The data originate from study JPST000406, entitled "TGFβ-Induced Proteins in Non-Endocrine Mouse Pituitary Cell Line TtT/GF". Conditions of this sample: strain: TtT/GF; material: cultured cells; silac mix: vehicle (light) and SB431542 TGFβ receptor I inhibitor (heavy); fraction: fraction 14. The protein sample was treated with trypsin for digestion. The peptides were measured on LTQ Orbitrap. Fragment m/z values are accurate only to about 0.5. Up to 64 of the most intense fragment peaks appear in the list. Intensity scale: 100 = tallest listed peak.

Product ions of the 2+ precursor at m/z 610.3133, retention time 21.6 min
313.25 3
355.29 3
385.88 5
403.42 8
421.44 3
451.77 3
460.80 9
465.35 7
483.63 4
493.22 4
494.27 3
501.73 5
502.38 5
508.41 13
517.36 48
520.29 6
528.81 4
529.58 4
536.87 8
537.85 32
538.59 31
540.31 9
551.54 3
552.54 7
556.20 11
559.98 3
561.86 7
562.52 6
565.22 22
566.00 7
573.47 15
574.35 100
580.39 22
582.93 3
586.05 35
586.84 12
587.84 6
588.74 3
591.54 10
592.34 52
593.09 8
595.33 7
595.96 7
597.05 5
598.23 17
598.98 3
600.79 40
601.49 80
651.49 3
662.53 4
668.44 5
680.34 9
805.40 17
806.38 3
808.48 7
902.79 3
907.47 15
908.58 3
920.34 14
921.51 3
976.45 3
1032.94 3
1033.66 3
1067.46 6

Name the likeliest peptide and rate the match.
SVIDHQGAVC[+57.0215]K[+6.0201] [0.99]

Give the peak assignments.
313.25 [y(2)], 460.80 [y(8)^2], 465.35 [y(4)-H2O], 508.41 [y(9)-H2O^2], 517.36 [y(9)^2], 540.31 [y(5)], 601.49 [p-H2O^2], 668.44 [y(6)], 680.34 [b(6)], 805.40 [y(7)], 806.38 [y(7)+i], 808.48 [b(8)], 907.47 [b(9)], 908.58 [b(9)+i], 920.34 [y(8)], 921.51 [y(8)+i], 1033.66 [y(9)], 1067.46 [b(10)]

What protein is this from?
DNA polymerase delta catalytic subunit (Pold1, P52431), residues 1015 to 1025.